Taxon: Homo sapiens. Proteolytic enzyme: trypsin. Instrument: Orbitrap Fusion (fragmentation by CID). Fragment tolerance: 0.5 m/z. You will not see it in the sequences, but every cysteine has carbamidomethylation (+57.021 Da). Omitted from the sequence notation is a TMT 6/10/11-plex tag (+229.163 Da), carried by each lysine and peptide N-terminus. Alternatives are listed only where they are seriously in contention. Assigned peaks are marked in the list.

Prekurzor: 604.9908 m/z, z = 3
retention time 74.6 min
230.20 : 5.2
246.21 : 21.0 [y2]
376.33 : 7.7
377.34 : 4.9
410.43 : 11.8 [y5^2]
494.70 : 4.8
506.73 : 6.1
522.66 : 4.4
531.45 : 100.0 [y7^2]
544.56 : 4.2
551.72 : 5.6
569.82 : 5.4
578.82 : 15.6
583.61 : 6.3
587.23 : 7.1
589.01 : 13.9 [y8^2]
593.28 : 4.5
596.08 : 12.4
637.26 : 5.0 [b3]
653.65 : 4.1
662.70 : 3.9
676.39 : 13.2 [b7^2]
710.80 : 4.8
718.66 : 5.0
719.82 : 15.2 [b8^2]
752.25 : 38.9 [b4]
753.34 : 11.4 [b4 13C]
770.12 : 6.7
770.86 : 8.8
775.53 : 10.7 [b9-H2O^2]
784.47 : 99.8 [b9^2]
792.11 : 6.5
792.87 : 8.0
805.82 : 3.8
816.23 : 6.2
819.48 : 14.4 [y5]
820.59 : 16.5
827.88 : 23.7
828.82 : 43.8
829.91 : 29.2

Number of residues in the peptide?
11 amino acid residues.

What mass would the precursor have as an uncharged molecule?
1811.951 Da, i.e. (m/z − 1.00728) × 3.

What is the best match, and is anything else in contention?
FMEDIEKSEAR 99%

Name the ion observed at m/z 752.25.
Ion: b4. m/z: 752.25. Corresponds to the first 4 residues (FMED), charge 1+.

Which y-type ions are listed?
y2, y5, y7 and y8.